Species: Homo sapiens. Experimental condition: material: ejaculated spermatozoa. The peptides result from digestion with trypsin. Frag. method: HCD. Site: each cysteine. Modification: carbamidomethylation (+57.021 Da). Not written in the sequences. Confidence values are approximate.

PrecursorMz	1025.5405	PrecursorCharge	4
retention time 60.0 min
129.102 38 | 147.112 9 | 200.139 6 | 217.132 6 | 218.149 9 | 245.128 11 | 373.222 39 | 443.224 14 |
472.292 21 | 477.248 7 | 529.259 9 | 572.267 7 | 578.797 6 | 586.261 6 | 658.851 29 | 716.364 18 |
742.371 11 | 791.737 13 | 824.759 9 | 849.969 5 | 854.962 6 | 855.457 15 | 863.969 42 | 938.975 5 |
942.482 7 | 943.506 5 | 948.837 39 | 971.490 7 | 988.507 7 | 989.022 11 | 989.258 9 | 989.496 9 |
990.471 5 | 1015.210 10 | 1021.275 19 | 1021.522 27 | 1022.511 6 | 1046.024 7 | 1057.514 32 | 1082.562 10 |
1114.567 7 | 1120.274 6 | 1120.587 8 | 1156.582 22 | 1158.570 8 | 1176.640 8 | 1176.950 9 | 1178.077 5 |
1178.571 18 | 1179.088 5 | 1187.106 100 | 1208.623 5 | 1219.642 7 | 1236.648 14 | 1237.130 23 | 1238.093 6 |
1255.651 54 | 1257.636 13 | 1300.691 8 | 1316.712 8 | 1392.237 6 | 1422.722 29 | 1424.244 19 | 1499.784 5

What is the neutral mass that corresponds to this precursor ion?
M = (m/z − 1.00728) × 4 = 4098.133 Da.

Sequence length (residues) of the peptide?
Peptide length = 38 residues.

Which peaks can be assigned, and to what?
147.11 -> y1 +K, 218.15 -> y2 +A, 477.25 -> y4 +QM, 1316.71 -> y12, 658.85 -> y12^2+, 716.36 -> y13^2+ +N[Deamidated], 988.51 -> y18^2+, 1046.02 -> y19^2+ +D, 1187.11 -> y22^2+ +PGK, 791.74 -> y22^3+, 1236.65 -> y23^2+ +V, 824.76 -> y23^3+, 1300.69 -> y24^2+ +K, 948.84 -> y26^3+ +PF, 1176.64 -> y33^3+, 1219.64 -> y34^3+ +E, 200.14 -> b2 +KA, 443.22 -> b4 +QD, 572.27 -> b5 +E, 742.37 -> b7 +GL, 855.46 -> b8 +L, 942.48 -> b9 +S, 1057.51 -> b10 +D, 529.26 -> b10^2+, 1156.58 -> b11 +V, 578.80 -> b11^2+, 1255.65 -> b12 +V, 1499.78 -> b14 +PF, 863.97 -> b16^2+ +KV, 1392.24 -> b26^2+, 129.10 -> y1-18, 854.96 -> b16-18^2+, 1021.28 -> parent-17^4+, 217.13 -> internal-PF-28, 245.13 -> internal-PF, 373.22 -> internal-PFK, 472.29 -> internal-VPFK, 1021.52 -> parent-17^4+ isotope

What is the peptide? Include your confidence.
KAQDEGLLSDVVPFKVPGKDTVTKDN[Deamidated]GIRPSSLEQMAK (near certain)

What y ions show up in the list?
y1, y2, y4, y12, y13, y18, y19, y22, y23, y24, y26, y33 and y34.